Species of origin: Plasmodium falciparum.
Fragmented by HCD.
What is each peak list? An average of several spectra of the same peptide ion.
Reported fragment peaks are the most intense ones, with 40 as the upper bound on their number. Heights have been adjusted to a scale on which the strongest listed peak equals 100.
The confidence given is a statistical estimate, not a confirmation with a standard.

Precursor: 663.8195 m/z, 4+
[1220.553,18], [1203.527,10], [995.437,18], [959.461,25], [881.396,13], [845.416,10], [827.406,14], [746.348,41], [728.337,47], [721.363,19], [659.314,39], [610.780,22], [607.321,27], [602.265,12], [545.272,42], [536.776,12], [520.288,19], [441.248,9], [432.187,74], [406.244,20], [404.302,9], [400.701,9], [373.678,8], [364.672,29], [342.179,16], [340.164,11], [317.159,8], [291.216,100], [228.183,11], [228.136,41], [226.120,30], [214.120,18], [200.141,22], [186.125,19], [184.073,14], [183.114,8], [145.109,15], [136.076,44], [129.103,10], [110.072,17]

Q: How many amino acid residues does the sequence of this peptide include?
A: 21 amino acid residues.

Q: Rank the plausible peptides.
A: [iTRAQ4plex]-GDDINSVNLNVFPQNC[Carbamidomethyl]NSNDK[iTRAQ4plex], probability 99%

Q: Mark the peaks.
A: 291.216 y1, 406.244 y2, 520.288 y3, 607.321 y4, 721.363 y5, 881.396 y6, 995.437 y7, 1220.553 y9, 610.780 y9 2+, 317.159 b2, 432.187 b3, 545.272 b4, 659.314 b5, 746.348 b6, 845.416 b7, 959.461 b8, 1203.527 y9-NH3, 602.265 y9-NH3 2+, 728.337 b6-H2O, 827.406 b7-H2O, 186.125 int VN-CO, 200.141 int IN-CO, 214.120 int VN, 226.120 int PQ, 228.136 int IN, 340.164 int PQN, 342.179 int NLN, 441.248 int VNLN, 145.109 tag ion

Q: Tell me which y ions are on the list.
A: y1, y2, y3, y4, y5, y6, y7 and y9.